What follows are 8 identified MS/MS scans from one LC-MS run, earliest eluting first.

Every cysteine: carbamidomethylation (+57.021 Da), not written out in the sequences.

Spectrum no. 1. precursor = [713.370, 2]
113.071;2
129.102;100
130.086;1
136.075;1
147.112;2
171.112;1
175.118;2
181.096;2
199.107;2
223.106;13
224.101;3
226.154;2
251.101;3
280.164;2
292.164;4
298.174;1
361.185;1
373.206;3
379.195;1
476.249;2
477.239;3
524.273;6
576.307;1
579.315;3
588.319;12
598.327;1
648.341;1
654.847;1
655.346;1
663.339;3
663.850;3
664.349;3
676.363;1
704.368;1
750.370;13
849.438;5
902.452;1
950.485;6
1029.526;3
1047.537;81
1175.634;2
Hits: {"SYKPTVSSVSQSR": "99%"}
Mods: none; Monoisotopic mass: 1424.7260 Da; Measured neutral mass: 1424.725 Da
Annotated peaks:
ion	m/z
y10	1047.537
a2	223.106
y7	750.370
y11++	588.319
y9	950.485
y10++	524.273
y8	849.438
internal-YK	292.164
y10-H2O	1029.526
y6	663.339
y11-H2O++	579.315
y4	477.239
internal-VSSV	373.206
b2	251.101
internal-PT	199.107
y1	175.118
internal-PT-H2O	181.096
y11	1175.634
internal-KP	226.154
b4	476.249
internal-PTV-H2O	280.164
b6	676.363
imm Y	136.075
y5	576.307
b3	379.195
b3-H2O	361.185
internal-PT-CO	171.112
internal-PTV	298.174
prec-H2O++	704.368

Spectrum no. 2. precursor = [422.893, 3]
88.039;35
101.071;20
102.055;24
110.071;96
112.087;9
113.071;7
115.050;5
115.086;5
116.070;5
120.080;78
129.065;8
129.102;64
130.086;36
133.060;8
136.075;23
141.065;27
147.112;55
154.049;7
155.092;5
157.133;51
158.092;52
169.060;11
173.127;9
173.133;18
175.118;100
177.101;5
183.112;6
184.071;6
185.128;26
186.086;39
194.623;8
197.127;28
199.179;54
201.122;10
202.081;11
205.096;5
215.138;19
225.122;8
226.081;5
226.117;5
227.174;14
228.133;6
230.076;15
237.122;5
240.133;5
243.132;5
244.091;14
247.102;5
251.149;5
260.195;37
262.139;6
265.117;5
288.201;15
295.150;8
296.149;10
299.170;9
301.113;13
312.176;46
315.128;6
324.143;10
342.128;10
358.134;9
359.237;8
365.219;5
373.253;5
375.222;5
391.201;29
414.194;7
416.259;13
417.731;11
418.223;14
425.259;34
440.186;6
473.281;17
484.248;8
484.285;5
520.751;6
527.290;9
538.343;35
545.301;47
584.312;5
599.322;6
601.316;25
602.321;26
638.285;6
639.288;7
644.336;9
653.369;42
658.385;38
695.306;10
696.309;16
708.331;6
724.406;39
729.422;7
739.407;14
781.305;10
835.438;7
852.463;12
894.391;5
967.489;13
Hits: {"LLNSTHPEDLK": "98%"}
Mods: none; Monoisotopic mass: 1265.6616 Da; Measured neutral mass: 1265.657 Da
Annotated peaks:
ion	m/z
imm H	110.071
y1-H2O	129.102
y1	147.112
a2	199.179
y2	260.195
y1-NH3	130.086
imm D	88.039
y5	601.316
imm E	102.055
b2	227.174
y9++	520.751
y3	375.222

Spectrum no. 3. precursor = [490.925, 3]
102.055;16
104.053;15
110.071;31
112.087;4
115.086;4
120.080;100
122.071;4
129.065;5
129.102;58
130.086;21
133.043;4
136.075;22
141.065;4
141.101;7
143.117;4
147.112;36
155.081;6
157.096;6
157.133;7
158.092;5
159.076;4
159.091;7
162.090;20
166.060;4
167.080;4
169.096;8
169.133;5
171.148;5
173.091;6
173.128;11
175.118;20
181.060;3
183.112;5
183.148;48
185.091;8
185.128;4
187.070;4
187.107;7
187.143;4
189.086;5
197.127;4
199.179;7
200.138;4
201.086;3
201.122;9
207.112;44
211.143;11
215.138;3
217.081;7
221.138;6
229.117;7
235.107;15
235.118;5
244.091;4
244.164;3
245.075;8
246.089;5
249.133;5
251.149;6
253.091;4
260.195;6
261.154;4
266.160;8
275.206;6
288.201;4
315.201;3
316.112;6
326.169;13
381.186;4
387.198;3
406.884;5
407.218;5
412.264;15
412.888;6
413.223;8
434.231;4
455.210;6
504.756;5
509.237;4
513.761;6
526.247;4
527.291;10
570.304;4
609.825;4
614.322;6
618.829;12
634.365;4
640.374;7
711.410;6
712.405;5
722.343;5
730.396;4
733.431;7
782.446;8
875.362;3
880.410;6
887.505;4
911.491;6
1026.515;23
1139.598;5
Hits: {"FSPIDEAALDHKK": "99%"}
Mods: none; Monoisotopic mass: 1469.7514 Da; Measured neutral mass: 1469.753 Da
Annotated peaks:
ion	m/z
imm F	120.080
y1-H2O	129.102
a2	207.112
y1	147.112
imm H	110.071
y9	1026.515
y1-NH3	130.086
imm E	102.055
y3	412.264
b2	235.107
internal-PID	326.169
y11++	618.829
y4	527.291
y7	782.446
y11+++ M+1	413.223
y5	640.374
y2	275.206
y9++	513.761
y6	711.410
internal-DEA	316.112
y8	911.491
internal-PIDE	455.210
y11+++	412.888
y10	1139.598
y9-H2O++	504.756
internal-DHK	381.186
y10++	570.304
internal-PIDEA	526.247
y11-H2O++	609.825

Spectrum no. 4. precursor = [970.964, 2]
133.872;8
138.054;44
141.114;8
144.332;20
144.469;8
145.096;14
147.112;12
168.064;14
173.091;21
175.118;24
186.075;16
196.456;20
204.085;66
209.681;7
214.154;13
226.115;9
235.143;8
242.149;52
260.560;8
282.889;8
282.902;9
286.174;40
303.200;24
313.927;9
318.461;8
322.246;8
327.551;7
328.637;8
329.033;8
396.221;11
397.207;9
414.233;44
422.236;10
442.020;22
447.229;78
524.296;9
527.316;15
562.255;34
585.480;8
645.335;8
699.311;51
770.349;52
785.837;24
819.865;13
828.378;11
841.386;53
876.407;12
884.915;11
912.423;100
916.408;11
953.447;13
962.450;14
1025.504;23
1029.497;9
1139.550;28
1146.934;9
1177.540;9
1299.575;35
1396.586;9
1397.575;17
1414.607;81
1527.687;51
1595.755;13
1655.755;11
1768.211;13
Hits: {"TALQIDCNIAAAHDGTNR": "99%"}
Mods: only the fixed ones; Monoisotopic mass: 1939.9170 Da; Measured neutral mass: 1939.913 Da
Annotated peaks:
ion	m/z
y9	912.423
y13	1414.607
y4	447.229
y8	841.386
internal-LQ	242.149
y7	770.349
y6	699.311
y14	1527.687
b4	414.233
b3	286.174
y12	1299.575
y5	562.255
y11	1139.550
y1	175.118
y10	1025.504
b2	173.091
y13-NH3	1397.575
b5	527.316
a2	145.096
prec-NH3++	962.450
y15-NH3++	819.865
internal-LQ-CO	214.154
y16-NH3++	876.407
b8	916.408
y15	1655.755
b4-H2O	396.221
y15++	828.378
y16++	884.915
y13-H2O	1396.586
b9	1029.497
b4-NH3	397.207

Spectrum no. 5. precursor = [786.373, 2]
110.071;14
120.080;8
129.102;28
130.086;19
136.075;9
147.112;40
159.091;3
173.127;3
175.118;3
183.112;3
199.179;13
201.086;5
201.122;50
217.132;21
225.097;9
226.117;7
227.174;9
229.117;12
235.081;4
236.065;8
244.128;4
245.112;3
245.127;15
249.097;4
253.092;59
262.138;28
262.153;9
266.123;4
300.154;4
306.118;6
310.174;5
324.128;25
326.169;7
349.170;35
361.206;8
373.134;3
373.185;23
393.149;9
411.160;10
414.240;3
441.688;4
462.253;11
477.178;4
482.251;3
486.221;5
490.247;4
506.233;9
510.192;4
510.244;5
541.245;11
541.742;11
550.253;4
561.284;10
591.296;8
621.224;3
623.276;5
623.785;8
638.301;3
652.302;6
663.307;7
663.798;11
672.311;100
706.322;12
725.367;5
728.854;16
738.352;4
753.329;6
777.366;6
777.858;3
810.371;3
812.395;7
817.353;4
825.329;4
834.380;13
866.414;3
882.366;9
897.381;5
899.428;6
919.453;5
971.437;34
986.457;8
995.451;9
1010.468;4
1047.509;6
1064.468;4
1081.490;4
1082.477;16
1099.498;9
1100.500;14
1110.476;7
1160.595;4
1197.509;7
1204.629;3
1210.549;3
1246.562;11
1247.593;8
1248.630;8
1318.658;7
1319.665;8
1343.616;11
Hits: {"DLPFQHQDEISDK": "99%"}
Mods: none; Monoisotopic mass: 1570.7264 Da; Measured neutral mass: 1570.731 Da
Annotated peaks:
ion	m/z
y11++	672.311
a2	201.122
y1	147.112
y3	349.170
y8	971.437
y1-H2O	129.102
y2	262.138
internal-PFQ	373.185
internal-PF-CO	217.132
y1-NH3	130.086
y12++	728.854
y9-NH3	1082.477
internal-PF	245.127
imm H	110.071
y7	834.380
y6	706.322
b2	229.117
y11	1343.616
y9-NH3++	541.742
y4	462.253
y11-NH3++	663.798
y9-H2O++	541.245
y10	1246.562
y9	1099.498
y5	591.296
imm F	120.080
y10++	623.785
b3	326.169
b9	1110.476
y11-H2O++	663.307
internal-PFQHQD	753.329
prec-H2O++	777.366
y8++	486.221
internal-PFQH	510.244
y2-H2O	244.128
b6	738.352
y9-H2O	1081.490
y7-NH3	817.353
internal-QH	266.123
internal-HQDE	510.192
y9++	550.253
internal-QDE	373.134
prec-NH3++	777.858
y2-NH3	245.112
internal-PFQHQ	638.301
b7	866.414

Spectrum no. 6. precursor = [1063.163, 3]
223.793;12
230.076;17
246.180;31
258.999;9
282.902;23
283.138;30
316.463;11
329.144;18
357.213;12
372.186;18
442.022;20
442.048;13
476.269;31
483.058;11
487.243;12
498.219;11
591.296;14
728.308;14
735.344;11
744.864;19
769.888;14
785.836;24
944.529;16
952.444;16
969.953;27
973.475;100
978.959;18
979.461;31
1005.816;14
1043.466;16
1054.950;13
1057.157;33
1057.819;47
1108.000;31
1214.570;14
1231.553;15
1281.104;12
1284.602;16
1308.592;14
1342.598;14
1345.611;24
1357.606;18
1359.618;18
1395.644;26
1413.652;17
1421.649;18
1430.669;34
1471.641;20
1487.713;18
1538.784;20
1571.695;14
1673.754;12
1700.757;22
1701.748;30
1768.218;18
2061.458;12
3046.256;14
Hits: {"GDGVAVEELREEEGTEKQEEPGVEDTEVK": "90%"}
Mods: none; Monoisotopic mass: 3186.4688 Da; Measured neutral mass: 3186.467 Da
Annotated peaks:
ion	m/z
y9	973.475
prec-H2O+++	1057.157
y4	476.269
y2	246.180
b20++	1108.000
b18++ M+1	979.461
b16 M+1	1701.748
b18-H2O++	969.953
b13-H2O	1395.644
b16	1700.757
b27++	1471.641
y13	1487.713
b18++	978.959
y12	1359.618
b4	329.144
y25-NH3++	1421.649
b3	230.076
b13	1413.652
y17++	952.444
b19++	1043.466
b12	1284.602
y11	1231.553
b15	1571.695
y12-NH3	1342.598
y5	591.296
y3-H2O	357.213
y9++	487.243
internal-PGVED	498.219
y13-H2O++	735.344

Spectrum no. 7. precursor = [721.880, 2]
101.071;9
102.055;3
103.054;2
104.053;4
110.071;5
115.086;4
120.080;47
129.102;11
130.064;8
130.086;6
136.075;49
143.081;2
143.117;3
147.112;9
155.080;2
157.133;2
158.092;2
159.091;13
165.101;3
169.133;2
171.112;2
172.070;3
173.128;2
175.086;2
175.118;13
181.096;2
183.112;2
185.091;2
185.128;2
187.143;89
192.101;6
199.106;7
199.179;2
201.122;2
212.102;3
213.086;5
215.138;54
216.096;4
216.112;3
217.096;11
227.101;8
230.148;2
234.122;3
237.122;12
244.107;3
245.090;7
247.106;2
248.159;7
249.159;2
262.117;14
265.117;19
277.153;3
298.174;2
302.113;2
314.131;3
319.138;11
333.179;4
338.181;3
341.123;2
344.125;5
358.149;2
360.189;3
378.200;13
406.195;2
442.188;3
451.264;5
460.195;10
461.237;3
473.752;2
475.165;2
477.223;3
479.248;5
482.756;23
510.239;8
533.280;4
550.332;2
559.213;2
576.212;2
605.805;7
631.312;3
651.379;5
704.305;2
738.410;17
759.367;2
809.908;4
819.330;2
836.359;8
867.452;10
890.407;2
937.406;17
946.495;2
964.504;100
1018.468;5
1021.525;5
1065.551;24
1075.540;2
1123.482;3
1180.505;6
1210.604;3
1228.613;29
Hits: {"TLYTPESTVLYR": "99%"}
Mods: none; Monoisotopic mass: 1441.7453 Da; Measured neutral mass: 1441.745 Da
Annotated peaks:
ion	m/z
y8	964.504
a2	187.143
b2	215.138
imm Y	136.075
y10	1228.613
y9	1065.551
y8++	482.756
internal-YT	265.117
y6	738.410
y1	175.118
b3	378.200
internal-YT-CO	237.122
y7	867.452
internal-PE	227.101
internal-TP	199.106
y10-H2O++	605.805
b4	479.248
y3	451.264
y5	651.379
y9++	533.280
y10-H2O	1210.604
b3-H2O	360.189
imm E	102.055
internal-PES	314.131
y2	338.181
b4-H2O	461.237
internal-LY	277.153
y4	550.332
internal-TV-CO	173.128
y8-H2O	946.495
internal-YT-H2O	247.106
y8-H2O++	473.752
internal-LY-CO	249.159
internal-TV-H2O	183.112
internal-TP-H2O	181.096
y1-NH3	158.092
internal-TP-CO	171.112
internal-TV	201.122
Probably co-isolated: FNGWTNPDMMTK (2+, m/z 721.32): y1 147.112, y2 248.159, b2 262.117, b3 319.138, y4 510.239, y7 836.359, y8 937.406, y9 1123.482, y10 1180.505

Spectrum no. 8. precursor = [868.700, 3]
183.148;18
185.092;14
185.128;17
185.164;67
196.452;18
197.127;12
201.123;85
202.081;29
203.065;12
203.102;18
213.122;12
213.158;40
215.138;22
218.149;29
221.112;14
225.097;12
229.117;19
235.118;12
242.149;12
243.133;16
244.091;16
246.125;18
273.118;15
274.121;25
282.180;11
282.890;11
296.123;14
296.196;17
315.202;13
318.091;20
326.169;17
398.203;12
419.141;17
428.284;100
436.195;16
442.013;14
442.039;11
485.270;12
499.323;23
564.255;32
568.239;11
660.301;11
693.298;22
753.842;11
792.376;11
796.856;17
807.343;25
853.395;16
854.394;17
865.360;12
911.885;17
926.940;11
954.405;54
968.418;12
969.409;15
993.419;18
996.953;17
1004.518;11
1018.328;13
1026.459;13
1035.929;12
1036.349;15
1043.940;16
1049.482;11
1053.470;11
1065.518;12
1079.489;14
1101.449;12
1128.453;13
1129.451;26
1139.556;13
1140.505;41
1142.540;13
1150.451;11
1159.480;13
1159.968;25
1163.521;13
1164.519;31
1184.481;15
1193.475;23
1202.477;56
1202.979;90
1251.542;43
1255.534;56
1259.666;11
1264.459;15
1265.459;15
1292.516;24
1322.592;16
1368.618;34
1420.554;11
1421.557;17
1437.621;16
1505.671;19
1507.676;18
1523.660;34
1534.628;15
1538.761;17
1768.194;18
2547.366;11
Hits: {"SISDDTYDDSHLDSVFNEQTCR": "99%"}
Mods: only the fixed ones; Monoisotopic mass: 2603.0718 Da; Measured neutral mass: 2603.078 Da
Annotated peaks:
ion	m/z
y20++ M+1	1202.979
b2	201.123
y10	1255.534
y20++	1202.477
y7	954.405
y9	1140.505
y11	1368.618
y4	564.255
y4-NH3++	274.121
y6	807.343
y20-H2O++	1193.475
y5	693.298
internal-SDD	318.091
y12	1505.671
y16++	993.419
y13++	796.856
y15++	911.885
internal-SDDT	419.141
y3	436.195
y17++	1043.940
y18++	1101.449
y19-NH3++	1150.451
y8	1053.470

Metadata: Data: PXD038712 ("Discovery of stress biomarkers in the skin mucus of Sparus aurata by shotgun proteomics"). The sample is from Sparus aurata. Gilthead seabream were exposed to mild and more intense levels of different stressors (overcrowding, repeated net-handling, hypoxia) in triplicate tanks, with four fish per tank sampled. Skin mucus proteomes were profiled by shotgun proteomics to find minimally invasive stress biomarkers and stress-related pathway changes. Experimental condition: material: skin mucus; treatment: hypoxia. For digestion, trypsin was used. The experiment used Q Exactive as its mass spectrometer.